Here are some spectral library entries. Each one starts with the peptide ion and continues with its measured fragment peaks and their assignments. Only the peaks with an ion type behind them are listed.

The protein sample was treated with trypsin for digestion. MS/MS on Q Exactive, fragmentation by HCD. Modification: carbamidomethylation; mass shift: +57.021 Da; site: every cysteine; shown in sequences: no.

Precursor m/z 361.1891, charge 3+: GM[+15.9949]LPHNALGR
x 86.097 int 100 assignment Imm-L/I
x 87.056 int 17 assignment Imm-N
x 110.071 int 32 assignment Imm-H
x 141.065 int 27 assignment b2-64
x 158.092 int 10 assignment y1-17
x 175.118 int 45 assignment y1
x 205.063 int 27 assignment b2
x 232.139 int 16 assignment y2
x 334.183 int 74 assignment y6^2+
x 339.857 int 19 assignment prec-64^3+
x 345.223 int 21 assignment y3
x 348.202 int 8 assignment int LPH
x 382.710 int 56 assignment y7^2+
x 416.260 int 18 assignment y4
x 439.250 int 9 assignment y8^2+
x 513.271 int 7 assignment y5-17
x 530.302 int 45 assignment y5
x 667.355 int 18 assignment y6
Posterior probability: 0.99